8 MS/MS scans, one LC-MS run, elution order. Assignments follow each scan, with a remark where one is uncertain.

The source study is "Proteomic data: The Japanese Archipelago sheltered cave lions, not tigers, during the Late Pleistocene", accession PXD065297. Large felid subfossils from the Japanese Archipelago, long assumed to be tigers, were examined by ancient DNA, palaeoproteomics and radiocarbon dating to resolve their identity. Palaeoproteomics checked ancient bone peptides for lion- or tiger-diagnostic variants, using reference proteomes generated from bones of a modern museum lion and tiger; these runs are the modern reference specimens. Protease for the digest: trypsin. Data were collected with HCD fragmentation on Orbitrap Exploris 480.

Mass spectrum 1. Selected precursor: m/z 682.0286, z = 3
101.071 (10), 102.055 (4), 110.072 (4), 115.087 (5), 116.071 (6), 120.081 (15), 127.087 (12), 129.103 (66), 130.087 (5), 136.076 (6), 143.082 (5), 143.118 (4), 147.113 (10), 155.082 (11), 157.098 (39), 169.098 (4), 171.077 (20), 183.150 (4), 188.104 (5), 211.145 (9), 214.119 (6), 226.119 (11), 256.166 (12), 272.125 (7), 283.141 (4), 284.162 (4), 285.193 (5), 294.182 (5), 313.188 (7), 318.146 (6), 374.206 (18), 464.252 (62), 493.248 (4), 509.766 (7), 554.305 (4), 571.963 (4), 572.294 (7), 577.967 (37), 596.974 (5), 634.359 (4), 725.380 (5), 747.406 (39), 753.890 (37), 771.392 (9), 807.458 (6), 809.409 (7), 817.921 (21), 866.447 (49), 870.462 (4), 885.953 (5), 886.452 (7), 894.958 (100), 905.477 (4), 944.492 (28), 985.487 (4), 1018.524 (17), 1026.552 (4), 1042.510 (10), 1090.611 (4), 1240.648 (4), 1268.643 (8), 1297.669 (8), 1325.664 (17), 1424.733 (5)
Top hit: GVVGPQGARGFP(ox)GTP(ox)GLP(ox)GFK
Est. probability: 75%
Matched peaks:
101.071 10 immonium Q
102.055 4 n/a
110.072 4 n/a
115.087 5 n/a
116.071 6 n/a
120.081 15 immonium F
127.087 12 int GP-CO
129.103 66 a2
130.087 5 y1-NH3
136.076 6 n/a
143.082 5 int P(ox)G-CO
143.118 4 n/a
147.113 10 y1
155.082 11 int GP
157.098 39 b2
169.098 4 n/a
171.077 20 int P(ox)G
183.150 4 n/a
188.104 5 n/a
211.145 9 n/a
214.119 6 n/a
226.119 11 int PQ
256.166 12 b3
272.125 7 int P(ox)GT
283.141 4 int GPQ
284.162 4 int P(ox)GL
285.193 5 a4
294.182 5 y2
313.188 7 b4
318.146 6 int GFP(ox)
374.206 18 y7²⁺
464.252 62 y4
493.248 4 n/a
509.766 7 y10²⁺
554.305 4 n/a
571.963 4 n/a
572.294 7 n/a
577.967 37 n/a
596.974 5 y18³⁺
634.359 4 y6
725.380 5 y14²⁺
747.406 39 y7
753.890 37 y15²⁺
771.392 9 n/a
807.458 6 n/a
809.409 7 y16-NH3²⁺
817.921 21 y16²⁺
866.447 49 y17²⁺
870.462 4 n/a
885.953 5 y18-H2O²⁺
886.452 7 y18-NH3²⁺
894.958 100 y18²⁺
905.477 4 y9
944.492 28 y19²⁺
985.487 4 n/a
1018.524 17 y10
1026.552 4 b11
1042.510 10 n/a
1090.611 4 n/a
1240.648 4 n/a
1268.643 8 n/a
1297.669 8 b14
1325.664 17 n/a
1424.733 5 n/a

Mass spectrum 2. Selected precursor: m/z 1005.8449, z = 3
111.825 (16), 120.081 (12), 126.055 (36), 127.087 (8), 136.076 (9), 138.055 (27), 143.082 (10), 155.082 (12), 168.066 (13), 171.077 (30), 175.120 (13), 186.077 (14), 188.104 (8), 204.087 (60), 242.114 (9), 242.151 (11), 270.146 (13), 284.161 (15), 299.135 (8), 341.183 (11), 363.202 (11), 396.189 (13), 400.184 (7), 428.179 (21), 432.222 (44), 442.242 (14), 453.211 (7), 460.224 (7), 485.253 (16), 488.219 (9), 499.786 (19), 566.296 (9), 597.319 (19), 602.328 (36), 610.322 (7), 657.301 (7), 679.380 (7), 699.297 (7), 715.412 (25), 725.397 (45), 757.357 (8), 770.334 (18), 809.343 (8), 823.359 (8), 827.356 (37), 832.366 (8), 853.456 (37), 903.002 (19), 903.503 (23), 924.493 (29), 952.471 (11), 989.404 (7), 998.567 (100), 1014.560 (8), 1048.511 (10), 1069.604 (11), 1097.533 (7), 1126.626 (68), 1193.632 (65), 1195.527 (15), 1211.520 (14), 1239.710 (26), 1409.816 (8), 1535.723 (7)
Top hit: GPSGEP(ox)GTAGP(ox)P(ox)GTP(ox)GPQGLLGAP(ox)GILGLP(ox)GSR
Est. probability: 65%
Matched peaks:
111.825 16 n/a
120.081 12 n/a
126.055 36 n/a
127.087 8 a2
136.076 9 n/a
138.055 27 n/a
143.082 10 int P(ox)G-CO
155.082 12 b2
168.066 13 n/a
171.077 30 int P(ox)G
175.120 13 y1
186.077 14 n/a
188.104 8 n/a
204.087 60 n/a
242.114 9 b3
242.151 11 int LGA
270.146 13 n/a
284.161 15 int P(ox)GI
299.135 8 b4
341.183 11 int GLP(ox)G
363.202 11 n/a
396.189 13 int P(ox)GPQ
400.184 7 a5
428.179 21 b5
432.222 44 y4
442.242 14 n/a
453.211 7 int P(ox)GPQG
460.224 7 n/a
485.253 16 n/a
488.219 9 n/a
499.786 19 y10²⁺
566.296 9 int P(ox)GPQGL
597.319 19 n/a
602.328 36 y6
610.322 7 n/a
657.301 7 n/a
679.380 7 n/a
699.297 7 b8
715.412 25 y7
725.397 45 n/a
757.357 8 n/a
770.334 18 b9
809.343 8 b10-H2O
823.359 8 n/a
827.356 37 b10
832.366 8 n/a
853.456 37 n/a
903.002 19 y19²⁺
903.503 23 y19²⁺+i
924.493 29 n/a
952.471 11 n/a
989.404 7 n/a
998.567 100 y10
1014.560 8 n/a
1048.511 10 n/a
1069.604 11 y11
1097.533 7 n/a
1126.626 68 y12
1193.632 65 n/a
1195.527 15 n/a
1211.520 14 b14
1239.710 26 y13
1409.816 8 y15
1535.723 7 n/a

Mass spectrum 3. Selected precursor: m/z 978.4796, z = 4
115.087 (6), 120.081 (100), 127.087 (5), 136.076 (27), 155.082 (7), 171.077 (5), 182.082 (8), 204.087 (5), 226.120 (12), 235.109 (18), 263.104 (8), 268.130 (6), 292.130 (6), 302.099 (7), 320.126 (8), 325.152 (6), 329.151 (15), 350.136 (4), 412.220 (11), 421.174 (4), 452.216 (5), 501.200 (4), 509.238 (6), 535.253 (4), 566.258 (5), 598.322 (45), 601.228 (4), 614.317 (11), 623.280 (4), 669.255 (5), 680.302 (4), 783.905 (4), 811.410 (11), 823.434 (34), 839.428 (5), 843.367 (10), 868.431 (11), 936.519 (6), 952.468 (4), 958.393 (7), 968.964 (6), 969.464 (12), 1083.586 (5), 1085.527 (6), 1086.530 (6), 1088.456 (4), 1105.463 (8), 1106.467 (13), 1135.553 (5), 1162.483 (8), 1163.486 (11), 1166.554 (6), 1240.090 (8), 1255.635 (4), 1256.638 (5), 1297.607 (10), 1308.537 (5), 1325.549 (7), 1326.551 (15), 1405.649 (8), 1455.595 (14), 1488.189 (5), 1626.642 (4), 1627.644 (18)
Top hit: unassigned

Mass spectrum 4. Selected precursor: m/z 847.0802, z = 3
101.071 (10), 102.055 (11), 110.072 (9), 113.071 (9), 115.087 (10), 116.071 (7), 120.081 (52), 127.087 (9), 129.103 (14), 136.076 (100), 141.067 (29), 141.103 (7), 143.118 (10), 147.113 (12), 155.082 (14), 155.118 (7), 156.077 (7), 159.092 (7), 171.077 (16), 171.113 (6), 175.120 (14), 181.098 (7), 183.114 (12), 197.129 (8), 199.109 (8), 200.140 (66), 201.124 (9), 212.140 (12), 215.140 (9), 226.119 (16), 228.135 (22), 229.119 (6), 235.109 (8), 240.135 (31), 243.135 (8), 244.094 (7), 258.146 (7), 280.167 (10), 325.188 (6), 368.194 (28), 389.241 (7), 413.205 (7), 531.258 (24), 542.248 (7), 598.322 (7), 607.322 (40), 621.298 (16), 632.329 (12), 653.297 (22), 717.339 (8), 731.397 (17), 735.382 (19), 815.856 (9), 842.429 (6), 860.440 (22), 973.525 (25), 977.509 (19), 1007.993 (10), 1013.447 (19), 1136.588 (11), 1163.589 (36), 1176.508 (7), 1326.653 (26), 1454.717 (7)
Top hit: NIPTVNENLEN(deam)YYLEVNELEK isolated at M+1
Est. probability: 25%
Runners-up: NIPTVN(deam)ENLEN(deam)YYLEVNELEK (prob. 15%); NIPTVNEN(deam)LEN(deam)YYLEVNELEK (prob. 15%); NIPTVN(deam)EN(deam)LENYYLEVNELEK (prob. 15%)
Matched peaks, assuming the first:
101.071 10 n/a
102.055 11 immonium E
110.072 9 n/a
113.071 9 n/a
115.087 10 n/a
116.071 7 n/a
120.081 52 n/a
127.087 9 n/a
129.103 14 y1-H2O
136.076 100 immonium Y
141.067 29 n/a
141.103 7 n/a
143.118 10 n/a
147.113 12 y1
155.082 14 n/a
155.118 7 n/a
156.077 7 n/a
159.092 7 n/a
171.077 16 n/a
171.113 6 n/a
175.120 14 n/a
181.098 7 n/a
183.114 12 n/a
197.129 8 n/a
199.109 8 n/a
200.140 66 a2
201.124 9 n/a
212.140 12 n/a
215.140 9 n/a
226.119 16 n/a
228.135 22 b2
229.119 6 n/a
235.109 8 n/a
240.135 31 n/a
243.135 8 n/a
244.094 7 n/a
258.146 7 y2-H2O
280.167 10 n/a
325.188 6 b3
368.194 28 n/a
389.241 7 y3
413.205 7 n/a
531.258 24 n/a
542.248 7 n/a
598.322 7 n/a
607.322 40 n/a
621.298 16 n/a
632.329 12 y5
653.297 22 n/a
717.339 8 n/a
731.397 17 y6
735.382 19 n/a
815.856 9 n/a
842.429 6 y7-H2O
860.440 22 y7
973.525 25 y8
977.509 19 b9-H2O
1007.993 10 n/a
1013.447 19 n/a
1136.588 11 y9
1163.589 36 n/a
1176.508 7 n/a
1326.653 26 n/a
1454.717 7 n/a

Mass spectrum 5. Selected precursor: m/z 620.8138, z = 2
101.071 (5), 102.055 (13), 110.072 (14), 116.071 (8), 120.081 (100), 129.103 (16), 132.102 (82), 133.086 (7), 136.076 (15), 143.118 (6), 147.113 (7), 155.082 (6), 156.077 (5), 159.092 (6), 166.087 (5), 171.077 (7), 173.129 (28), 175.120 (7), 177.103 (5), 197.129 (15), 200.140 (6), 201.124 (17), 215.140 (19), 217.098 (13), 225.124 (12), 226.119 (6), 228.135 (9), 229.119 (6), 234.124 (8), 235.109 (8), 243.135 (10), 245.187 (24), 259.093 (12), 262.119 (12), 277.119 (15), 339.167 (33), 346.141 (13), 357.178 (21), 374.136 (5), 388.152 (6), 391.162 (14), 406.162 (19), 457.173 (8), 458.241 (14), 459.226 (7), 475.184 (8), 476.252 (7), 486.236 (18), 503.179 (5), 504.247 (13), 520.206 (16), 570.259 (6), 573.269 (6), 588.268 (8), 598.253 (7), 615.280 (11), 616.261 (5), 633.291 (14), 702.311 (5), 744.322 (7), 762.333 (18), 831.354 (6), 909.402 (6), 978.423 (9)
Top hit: ELNFEEFSIL
Est. probability: 99%
Matched peaks:
101.071 5 n/a
102.055 13 a1
110.072 14 n/a
116.071 8 n/a
120.081 100 immonium F
129.103 16 n/a
132.102 82 y1
133.086 7 n/a
136.076 15 n/a
143.118 6 n/a
147.113 7 n/a
155.082 6 n/a
156.077 5 n/a
159.092 6 n/a
166.087 5 n/a
171.077 7 n/a
173.129 28 int SI-CO
175.120 7 n/a
177.103 5 n/a
197.129 15 n/a
200.140 6 int LN-CO
201.124 17 int SI
215.140 19 a2
217.098 13 int FS-H2O
225.124 12 b2-H2O
226.119 6 n/a
228.135 9 int LN
229.119 6 n/a
234.124 8 int NF-CO
235.109 8 int FS
243.135 10 b2
245.187 24 y2
259.093 12 int EE
262.119 12 int NF
277.119 15 int FE
339.167 33 b3-H2O
346.141 13 n/a
357.178 21 b3
374.136 5 n/a
388.152 6 int FEE-H2O
391.162 14 int NFE
406.162 19 int FEE
457.173 8 n/a
458.241 14 n/a
459.226 7 n/a
475.184 8 n/a
476.252 7 a4
486.236 18 b4-H2O
503.179 5 n/a
504.247 13 b4
520.206 16 int NFEE
570.259 6 n/a
573.269 6 n/a
588.268 8 n/a
598.253 7 n/a
615.280 11 b5-H2O
616.261 5 b5-NH3
633.291 14 b5
702.311 5 n/a
744.322 7 b6-H2O
762.333 18 b6
831.354 6 n/a
909.402 6 b7
978.423 9 b8-H2O

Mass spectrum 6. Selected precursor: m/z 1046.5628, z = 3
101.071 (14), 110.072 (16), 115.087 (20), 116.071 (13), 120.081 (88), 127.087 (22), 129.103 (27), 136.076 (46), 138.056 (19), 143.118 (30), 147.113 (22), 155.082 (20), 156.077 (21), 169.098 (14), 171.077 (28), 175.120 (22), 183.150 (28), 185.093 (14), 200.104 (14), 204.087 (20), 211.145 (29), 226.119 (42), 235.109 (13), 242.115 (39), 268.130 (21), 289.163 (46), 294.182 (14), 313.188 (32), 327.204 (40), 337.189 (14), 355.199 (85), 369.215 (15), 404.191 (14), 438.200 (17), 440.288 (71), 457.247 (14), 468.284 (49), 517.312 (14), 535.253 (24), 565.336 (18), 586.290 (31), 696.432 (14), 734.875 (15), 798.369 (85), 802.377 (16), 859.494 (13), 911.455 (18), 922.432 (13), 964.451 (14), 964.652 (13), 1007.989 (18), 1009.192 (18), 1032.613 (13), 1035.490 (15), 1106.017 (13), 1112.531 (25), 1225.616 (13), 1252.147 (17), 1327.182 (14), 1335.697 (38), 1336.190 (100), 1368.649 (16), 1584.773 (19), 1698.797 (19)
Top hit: LPSGLPASLLTLYLDN(deam)N(deam)KISNIPDEYFK
Est. probability: 80%
Runners-up: LPSGLPASLLTLYLDNN(deam)KISNIPDEYFK isolated at M+1 (prob. 5%)
Either deamidation, or the instrument picked a heavier isotope.
Matched peaks, assuming the first:
101.071 14 n/a
110.072 16 n/a
115.087 20 n/a
116.071 13 n/a
120.081 88 immonium F
127.087 22 n/a
129.103 27 y1-H2O
136.076 46 immonium Y
138.056 19 n/a
143.118 30 n/a
147.113 22 y1
155.082 20 n/a
156.077 21 n/a
169.098 14 int PA
171.077 28 n/a
175.120 22 n/a
183.150 28 a2
185.093 14 int PS
200.104 14 n/a
204.087 20 n/a
211.145 29 b2
226.119 42 n/a
235.109 13 n/a
242.115 39 int PSG
268.130 21 n/a
289.163 46 n/a
294.182 14 y2
313.188 32 n/a
327.204 40 a4
337.189 14 b4-H2O
355.199 85 b4
369.215 15 int LPAS
404.191 14 n/a
438.200 17 n/a
440.288 71 a5
457.247 14 y3
468.284 49 b5
517.312 14 n/a
535.253 24 n/a
565.336 18 b6
586.290 31 y4
696.432 14 n/a
734.875 15 y12²⁺
798.369 85 y6
802.377 16 n/a
859.494 13 n/a
911.455 18 y7
922.432 13 n/a
964.451 14 n/a
964.652 13 n/a
1007.989 18 n/a
1009.192 18 n/a
1032.613 13 b11-H2O
1035.490 15 n/a
1106.017 13 n/a
1112.531 25 y9
1225.616 13 y10
1252.147 17 n/a
1327.182 14 y23-NH3²⁺
1335.697 38 y23²⁺
1336.190 100 y23²⁺+i
1368.649 16 n/a
1584.773 19 n/a
1698.797 19 y14

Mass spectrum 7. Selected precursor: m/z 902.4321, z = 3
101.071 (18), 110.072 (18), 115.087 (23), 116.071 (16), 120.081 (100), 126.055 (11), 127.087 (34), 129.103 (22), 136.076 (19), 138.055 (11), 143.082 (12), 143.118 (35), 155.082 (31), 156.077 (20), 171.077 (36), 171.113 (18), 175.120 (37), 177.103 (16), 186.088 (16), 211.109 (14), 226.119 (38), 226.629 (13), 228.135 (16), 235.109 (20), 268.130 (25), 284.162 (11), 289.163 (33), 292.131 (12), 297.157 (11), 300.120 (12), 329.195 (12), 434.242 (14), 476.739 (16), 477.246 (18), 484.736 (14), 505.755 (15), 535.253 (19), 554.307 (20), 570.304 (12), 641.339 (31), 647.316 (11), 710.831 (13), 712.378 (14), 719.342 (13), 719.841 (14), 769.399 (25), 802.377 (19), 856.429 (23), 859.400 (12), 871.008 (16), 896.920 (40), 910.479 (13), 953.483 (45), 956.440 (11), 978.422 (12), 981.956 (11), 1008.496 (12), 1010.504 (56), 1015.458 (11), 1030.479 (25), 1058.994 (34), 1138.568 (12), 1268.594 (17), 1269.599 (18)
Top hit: GFSGLQGPP(ox)GPP(ox)GSP(ox)GEQGPSGASGPAGPR
Est. probability: 30%
Matched peaks:
101.071 18 immonium Q
110.072 18 n/a
115.087 23 n/a
116.071 16 n/a
120.081 100 immonium F
126.055 11 n/a
127.087 34 n/a
129.103 22 n/a
136.076 19 n/a
138.055 11 n/a
143.082 12 n/a
143.118 35 n/a
155.082 31 n/a
156.077 20 n/a
171.077 36 n/a
171.113 18 n/a
175.120 37 y1
177.103 16 a2
186.088 16 n/a
211.109 14 n/a
226.119 38 int GPA
226.629 13 n/a
228.135 16 n/a
235.109 20 n/a
268.130 25 int GPP(ox)
284.162 11 n/a
289.163 33 n/a
292.131 12 b3
297.157 11 n/a
300.120 12 int P(ox)GE
329.195 12 y3
434.242 14 n/a
476.739 16 n/a
477.246 18 y11²⁺
484.736 14 n/a
505.755 15 y12²⁺
535.253 19 int PP(ox)GPP(ox)G
554.307 20 y6
570.304 12 n/a
641.339 31 y7
647.316 11 b7
710.831 13 y16-NH3²⁺
712.378 14 y8
719.342 13 y16²⁺
719.841 14 y16²⁺+i
769.399 25 y9
802.377 19 n/a
856.429 23 y10
859.400 12 n/a
871.008 16 n/a
896.920 40 n/a
910.479 13 n/a
953.483 45 y11
956.440 11 n/a
978.422 12 n/a
981.956 11 n/a
1008.496 12 n/a
1010.504 56 y12
1015.458 11 n/a
1030.479 25 n/a
1058.994 34 n/a
1138.568 12 y13
1268.594 17 b14
1269.599 18 b14+i

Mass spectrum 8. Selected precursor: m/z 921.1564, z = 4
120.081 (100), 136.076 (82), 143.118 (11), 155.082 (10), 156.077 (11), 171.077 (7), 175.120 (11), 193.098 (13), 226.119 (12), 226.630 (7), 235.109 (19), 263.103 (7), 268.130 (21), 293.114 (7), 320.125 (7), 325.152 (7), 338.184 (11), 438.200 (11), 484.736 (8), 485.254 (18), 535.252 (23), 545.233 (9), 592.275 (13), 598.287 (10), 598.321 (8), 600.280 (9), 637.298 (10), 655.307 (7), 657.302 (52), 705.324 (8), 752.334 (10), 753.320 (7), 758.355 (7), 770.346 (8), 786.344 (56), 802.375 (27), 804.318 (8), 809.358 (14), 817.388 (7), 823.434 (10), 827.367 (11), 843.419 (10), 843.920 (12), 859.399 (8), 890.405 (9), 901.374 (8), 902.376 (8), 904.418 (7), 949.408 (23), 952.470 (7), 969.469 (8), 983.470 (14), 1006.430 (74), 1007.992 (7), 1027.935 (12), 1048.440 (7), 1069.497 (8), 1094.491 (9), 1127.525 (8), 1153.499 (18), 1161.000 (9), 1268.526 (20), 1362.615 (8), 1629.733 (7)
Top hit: GSQGSQGPAGP(ox)PGPP(ox)GPPGP(ox)P(ox)GPSGGGYDFGYEGDFYR
Est. probability: 5%
Runners-up: GSQGSQGPAGPP(ox)GPP(ox)GP(ox)PGP(ox)PGPSGGGYDFGYEGDFYR (prob. 5%); GSQGSQGPAGP(ox)PGPP(ox)GPP(ox)GP(ox)PGPSGGGYDFGYEGDFYR (prob. 5%); GSQGSQGPAGP(ox)PGPP(ox)GP(ox)P(ox)GPPGPSGGGYDFGYEGDFYR (prob. 5%)
Same sequence; the site is what is uncertain.
Matched peaks, assuming the first:
120.081 100 immonium F
136.076 82 immonium Y
143.118 11 n/a
155.082 10 int GP
156.077 11 n/a
171.077 7 int GP(ox)
175.120 11 y1
193.098 13 n/a
226.119 12 int GPA
226.630 7 n/a
235.109 19 int DF-CO
263.103 7 int DF
268.130 21 int GP(ox)P
293.114 7 int YE
320.125 7 int DFG
325.152 7 int GP(ox)PG
338.184 11 y2
438.200 11 int PGP(ox)P(ox)G
484.736 8 n/a
485.254 18 y3
535.252 23 int P(ox)PGPP(ox)G
545.233 9 b6
592.275 13 n/a
598.287 10 n/a
598.321 8 n/a
600.280 9 y4
637.298 10 n/a
655.307 7 n/a
657.302 52 y5
705.324 8 n/a
752.334 10 b9-H2O
753.320 7 b9-NH3
758.355 7 n/a
770.346 8 b9
786.344 56 y6
802.375 27 n/a
804.318 8 n/a
809.358 14 b10-H2O
817.388 7 n/a
823.434 10 n/a
827.367 11 b10
843.419 10 n/a
843.920 12 n/a
859.399 8 n/a
890.405 9 n/a
901.374 8 n/a
902.376 8 n/a
904.418 7 n/a
949.408 23 y7
952.470 7 n/a
969.469 8 n/a
983.470 14 n/a
1006.430 74 y8
1007.992 7 n/a
1027.935 12 n/a
1048.440 7 n/a
1069.497 8 n/a
1094.491 9 b13
1127.525 8 n/a
1153.499 18 y9
1161.000 9 y22²⁺
1268.526 20 y10
1362.615 8 n/a
1629.733 7 n/a